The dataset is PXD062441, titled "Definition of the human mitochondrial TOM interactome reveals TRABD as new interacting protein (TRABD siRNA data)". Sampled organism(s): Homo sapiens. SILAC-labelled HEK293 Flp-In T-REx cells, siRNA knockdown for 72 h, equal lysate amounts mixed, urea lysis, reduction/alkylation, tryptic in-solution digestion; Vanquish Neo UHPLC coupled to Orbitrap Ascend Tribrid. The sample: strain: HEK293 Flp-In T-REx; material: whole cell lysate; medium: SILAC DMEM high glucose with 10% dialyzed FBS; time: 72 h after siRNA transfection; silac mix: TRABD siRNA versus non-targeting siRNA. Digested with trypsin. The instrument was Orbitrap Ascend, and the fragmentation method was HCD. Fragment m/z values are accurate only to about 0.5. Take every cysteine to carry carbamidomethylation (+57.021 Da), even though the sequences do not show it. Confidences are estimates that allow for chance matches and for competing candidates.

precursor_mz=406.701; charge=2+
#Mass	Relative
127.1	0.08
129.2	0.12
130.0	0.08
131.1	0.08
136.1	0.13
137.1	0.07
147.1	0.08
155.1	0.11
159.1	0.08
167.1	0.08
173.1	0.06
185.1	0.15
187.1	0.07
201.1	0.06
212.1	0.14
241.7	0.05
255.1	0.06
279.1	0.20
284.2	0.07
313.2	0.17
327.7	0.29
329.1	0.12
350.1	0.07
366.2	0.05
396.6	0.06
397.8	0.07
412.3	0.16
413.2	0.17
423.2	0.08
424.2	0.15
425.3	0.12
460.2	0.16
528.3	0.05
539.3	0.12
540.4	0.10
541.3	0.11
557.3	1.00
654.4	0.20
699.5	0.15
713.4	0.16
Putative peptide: TGPPMGSR(+10) - 0.99
Cleavages seen: 6 of 7
Neutral mass: 811.387 Da
Stretches of unproven order: T1-G2
Annotation:
185.1  y1+
329.1  y3+
460.2  y4+
557.3  y5+
279.1  y5++
654.4  y6+
327.7  y6++
159.1  b2+
541.3  b6+
167.1  y1-H2O+
255.1  y2-NH3+
539.3  y5-H2O+
131.1  a2+
397.8  precursor-H2O++